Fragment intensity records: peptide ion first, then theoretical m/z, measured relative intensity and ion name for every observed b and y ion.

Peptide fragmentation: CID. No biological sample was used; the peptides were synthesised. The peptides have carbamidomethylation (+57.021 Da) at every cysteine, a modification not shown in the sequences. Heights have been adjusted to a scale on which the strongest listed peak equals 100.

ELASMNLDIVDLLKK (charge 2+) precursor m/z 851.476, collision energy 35
243.134 2 b2
314.171 4 b3
401.203 3 b4
501.376 1 y4
528.837 1 y9²⁺
532.244 8 b5
585.858 3 y10²⁺
616.403 5 y5
646.286 1 b6
651.378 4 y11²⁺
694.895 17 y12²⁺
715.471 3 y6
730.413 100 y13²⁺
778.424 2 b14²⁺
786.955 4 y14²⁺
828.555 3 y7
874.398 1 b8
943.582 11 y8
1170.709 65 y10
1201.577 2 b11
1301.750 17 y11
1314.661 4 b12
1388.782 14 y12
1459.819 6 y13
1555.840 11 b14

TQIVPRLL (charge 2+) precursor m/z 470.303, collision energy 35
230.114 62 b2
343.198 32 b3
355.750 2 y6²⁺
401.287 2 y3
404.756 6 b7²⁺
419.779 2 y7²⁺
442.266 30 b4
498.340 55 y4
597.408 47 y5
710.492 100 y6

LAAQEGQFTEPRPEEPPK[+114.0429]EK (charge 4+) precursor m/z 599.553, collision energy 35
185.128 4 b2
256.166 2 b3
308.177 1 y4²⁺
356.703 31 y5²⁺
384.224 9 b4
440.902 7 y10³⁺
483.916 2 y11³⁺
513.267 9 b5
517.599 9 y12³⁺
518.293 6 y3
534.272 1 y8²⁺
566.621 32 y13³⁺
570.288 6 b6
609.307 5 y14³⁺
615.346 8 y4
628.315 6 y15³⁺
660.849 100 y10²⁺
664.833 3 b12²⁺
671.329 5 y16³⁺
698.347 30 b7
712.399 9 y5
713.360 5 b13²⁺
714.015 5 y17³⁺
725.370 21 y11²⁺
737.694 16 y18³⁺
750.366 4 b19³⁺
761.373 6 y19³⁺
775.894 29 y12²⁺
777.881 6 b14²⁺
842.402 14 b15²⁺
845.415 9 b8
849.428 19 y13²⁺
946.463 2 b9
1075.505 1 b10

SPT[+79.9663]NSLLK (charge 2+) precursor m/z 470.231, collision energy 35
147.113 17 y1
185.092 39 b2
230.660 2 y4²⁺
260.197 21 y2
366.106 8 b3
373.281 10 y3
378.189 12 y6²⁺
426.715 100 y7²⁺
460.313 27 y4
480.149 5 b4
567.181 3 b5
574.356 30 y5
680.265 3 b6
755.370 22 y6
793.349 8 b7
852.423 1 y7

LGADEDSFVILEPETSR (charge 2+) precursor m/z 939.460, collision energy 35
357.177 1 b4
363.199 3 y3
486.219 2 b5
492.241 1 y4
589.294 100 y5
601.246 5 b6
639.340 1 y11²⁺
688.278 3 b7
718.337 64 y6
761.375 1 y13²⁺
818.889 2 y14²⁺
831.421 58 y7
835.347 9 b8
854.407 4 y15²⁺
882.918 4 y16²⁺
944.505 13 y8
1043.573 28 y9
1047.499 32 b10
1160.583 35 b11
1190.642 9 y10
1277.674 13 y11
1289.626 50 b12
1386.679 1 b13
1392.701 5 y12
1515.721 2 b14
1521.743 2 y13
1636.770 4 y14

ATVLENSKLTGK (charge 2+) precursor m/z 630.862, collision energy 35
204.134 8 y2
272.160 9 b3
305.182 21 y3
317.200 2 y6²⁺
374.222 4 y7²⁺
385.245 9 b4
418.266 22 y4
438.743 5 y8²⁺
495.285 55 y9²⁺
514.287 6 b5
529.298 2 b10²⁺
544.819 100 y10²⁺
546.361 12 y5
557.809 1 b11²⁺
595.343 24 y11²⁺
633.393 1 y6
715.362 6 b7
747.436 63 y7
843.457 8 b8
876.479 89 y8
956.541 22 b9
989.563 60 y9
1057.589 23 b10
1088.631 13 y10
1114.610 7 b11